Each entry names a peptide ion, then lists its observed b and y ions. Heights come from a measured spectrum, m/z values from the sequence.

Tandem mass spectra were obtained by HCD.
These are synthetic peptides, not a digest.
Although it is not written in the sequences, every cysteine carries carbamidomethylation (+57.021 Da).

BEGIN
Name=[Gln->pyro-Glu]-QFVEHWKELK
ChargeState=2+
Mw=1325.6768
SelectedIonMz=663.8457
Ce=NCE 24
mass  RelativeIntensity  Ion
147.113  50  y1
260.197  100  y2
358.176  16  b3
389.239  19  y3
420.740  40  y6²⁺
485.261  26  y7²⁺
517.334  17  y4
534.251  11  b8²⁺
534.795  7  y8²⁺
590.793  44  b9²⁺
624.278  48  b5
703.414  50  y5
810.357  27  b6
840.473  41  y6
938.452  21  b7
969.515  14  y7
1067.495  53  b8
1180.579  55  b9
END

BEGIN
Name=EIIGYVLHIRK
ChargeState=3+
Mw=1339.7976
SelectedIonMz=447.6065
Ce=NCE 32
mass  RelativeIntensity  Ion
147.113  2  y1
243.134  5  b2
277.182  11  y4²⁺
303.214  7  y2
333.724  14  y5²⁺
383.258  20  y6²⁺
416.298  13  y3
464.790  16  y7²⁺
493.301  100  y8²⁺
549.843  33  y9²⁺
553.357  44  y4
666.441  43  y5
765.509  17  y6
928.573  3  y7
985.594  9  y8
END

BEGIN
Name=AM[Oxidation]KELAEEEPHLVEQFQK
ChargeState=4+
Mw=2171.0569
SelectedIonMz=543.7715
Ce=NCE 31
mass  RelativeIntensity  Ion
147.113  21  y1
219.080  10  b2
238.612  2  b4²⁺
275.171  9  y2
295.154  8  b5²⁺
330.673  8  b6²⁺
347.175  6  b3
395.194  8  b7²⁺
422.240  15  y3
427.864  4  b11³⁺
459.715  3  b8²⁺
476.217  23  b4
514.780  27  y8²⁺
524.237  2  b9²⁺
528.595  2  y13³⁺
541.596  1  b14³⁺
550.298  13  y4
563.306  100  y9²⁺
589.301  24  b5
609.304  3  y15³⁺
627.828  9  y10²⁺
641.293  8  b11²⁺
652.002  14  y16³⁺
660.339  15  b6
679.341  28  y5
692.349  39  y11²⁺
697.835  2  b12²⁺
701.014  19  y17³⁺
747.369  2  b13²⁺
756.870  47  y12²⁺
778.409  37  y6
789.381  5  b7
792.389  34  y13²⁺
811.890  4  b14²⁺
848.931  7  y14²⁺
875.919  2  b15²⁺
891.493  26  y7
913.452  5  y15²⁺
1028.552  6  y8
1125.605  14  y9
1383.690  1  y11
END

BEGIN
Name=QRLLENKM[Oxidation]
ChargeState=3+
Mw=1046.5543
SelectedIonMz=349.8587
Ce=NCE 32
mass  RelativeIntensity  Ion
143.087  5  b2²⁺
166.053  61  y1
285.167  100  b2
294.148  44  y2
398.251  61  b3
408.191  27  y3
511.335  20  b4
537.234  10  y4
640.378  12  b5
754.421  15  b6
END

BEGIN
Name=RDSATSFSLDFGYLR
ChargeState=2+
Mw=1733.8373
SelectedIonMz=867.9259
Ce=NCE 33
mass  RelativeIntensity  Ion
175.119  30  y1
272.135  15  b2
655.356  100  y5
1080.496  65  b10
1284.585  10  b12
1463.717  10  y13
1578.743  5  y14
END